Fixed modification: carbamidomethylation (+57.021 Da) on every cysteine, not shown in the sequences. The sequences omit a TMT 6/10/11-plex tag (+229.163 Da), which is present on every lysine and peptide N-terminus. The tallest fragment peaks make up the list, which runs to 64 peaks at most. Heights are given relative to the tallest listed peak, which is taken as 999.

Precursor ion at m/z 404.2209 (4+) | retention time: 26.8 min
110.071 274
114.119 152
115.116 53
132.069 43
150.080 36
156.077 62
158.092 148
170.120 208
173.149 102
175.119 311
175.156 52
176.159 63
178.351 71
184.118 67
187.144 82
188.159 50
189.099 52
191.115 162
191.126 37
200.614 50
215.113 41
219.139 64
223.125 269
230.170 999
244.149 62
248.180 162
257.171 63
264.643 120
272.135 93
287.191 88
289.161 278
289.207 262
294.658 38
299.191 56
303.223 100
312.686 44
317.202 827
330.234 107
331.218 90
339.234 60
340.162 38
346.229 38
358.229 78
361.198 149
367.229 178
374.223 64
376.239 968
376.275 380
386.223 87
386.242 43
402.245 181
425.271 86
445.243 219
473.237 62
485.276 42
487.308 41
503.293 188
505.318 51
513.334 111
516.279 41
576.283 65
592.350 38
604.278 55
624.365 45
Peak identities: 376.275 (y1), 513.334 (y2), 257.171 (y2^2), 367.229 (b1), 184.118 (b1^2), 624.365 (y3-NH3), 312.686 (y3-NH3^2), 339.234 (a1), 110.071 (immonium H), 230.170 (whole tag)
ID: HM[+15.9949]CSVLQHK, fairly confident
Modifications: oxidation on M2 | Chemical formula: C63[13C]8H118N18[15N]2O18S2 | Theoretical neutral mass: 1612.8583 Da | Mass error: -2.4 ppm | Cleavages seen: 3 of 8 | Precursor neutral mass: 1612.854 Da | Stretches of unproven order: M2-Q7

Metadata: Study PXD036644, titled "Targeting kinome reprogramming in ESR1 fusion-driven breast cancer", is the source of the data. Species listed for the study: Homo sapiens and Mus musculus. The sample: material: patient-derived xenograft tumor; clinical group: ER-positive breast cancer; fraction: 04. Proteins were subjected to digestion with trypsin. Peptides were fragmented with HCD and the spectra were recorded on LTQ Orbitrap.